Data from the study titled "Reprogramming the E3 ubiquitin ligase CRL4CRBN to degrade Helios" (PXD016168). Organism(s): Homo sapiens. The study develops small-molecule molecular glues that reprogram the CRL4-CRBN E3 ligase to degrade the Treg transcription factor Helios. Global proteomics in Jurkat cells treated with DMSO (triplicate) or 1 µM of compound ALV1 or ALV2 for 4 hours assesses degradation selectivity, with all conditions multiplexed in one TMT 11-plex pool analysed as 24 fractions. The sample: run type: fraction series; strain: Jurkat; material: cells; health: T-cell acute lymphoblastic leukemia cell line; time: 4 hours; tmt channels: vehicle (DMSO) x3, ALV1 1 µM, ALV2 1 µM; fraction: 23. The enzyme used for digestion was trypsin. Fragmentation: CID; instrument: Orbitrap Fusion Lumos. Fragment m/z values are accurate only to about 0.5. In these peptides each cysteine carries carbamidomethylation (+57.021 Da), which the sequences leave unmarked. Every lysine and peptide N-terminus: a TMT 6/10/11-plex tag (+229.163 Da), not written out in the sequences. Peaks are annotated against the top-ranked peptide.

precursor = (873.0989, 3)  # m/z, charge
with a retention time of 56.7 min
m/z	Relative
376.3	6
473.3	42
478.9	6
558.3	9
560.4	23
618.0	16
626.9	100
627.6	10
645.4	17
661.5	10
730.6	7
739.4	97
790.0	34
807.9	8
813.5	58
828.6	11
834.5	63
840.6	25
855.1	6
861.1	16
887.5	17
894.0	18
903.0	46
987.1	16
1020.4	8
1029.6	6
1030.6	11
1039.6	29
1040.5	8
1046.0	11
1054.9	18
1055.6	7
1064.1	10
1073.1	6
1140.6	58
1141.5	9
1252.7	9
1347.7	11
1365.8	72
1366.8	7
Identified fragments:
  376.3 y1
  473.3 y2
  560.4 y3
  661.5 y4
  887.5 y6
  1252.7 y9
  626.9 y9++
  739.4 y11++
  790.0 y12++
  903.0 y14++
  987.1 y16++
  1030.6 y17++
  558.3 b4
  645.4 b5
  813.5 b7
  1039.6 b9
  1140.6 b10
  1365.8 b12
  1029.6 b18++
  478.9 y7-H3PO4++
  730.6 y11-H2O++
  894.0 y14-H2O++
  1347.7 b12-H2O
  1020.4 b18-H2O++
  1064.1 b19-H2O++
  840.6 parent-H3PO4+++
  1040.5 b9 M+1
  1141.5 b10 M+1
  1366.8 b12 M+1
ID: EGAASPAPETPQPTS(ph)PETSPK - 95%
Precursor error: +0.9 ppm
Share of listed intensity explained: 82%
Bonds covered: 11 of 20
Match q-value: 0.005
Species: Homo sapiens
Order not fixed by the main ion series: E1-A4, P6-A7, P8-E9, P11-Q12, P13-S15, P16-E17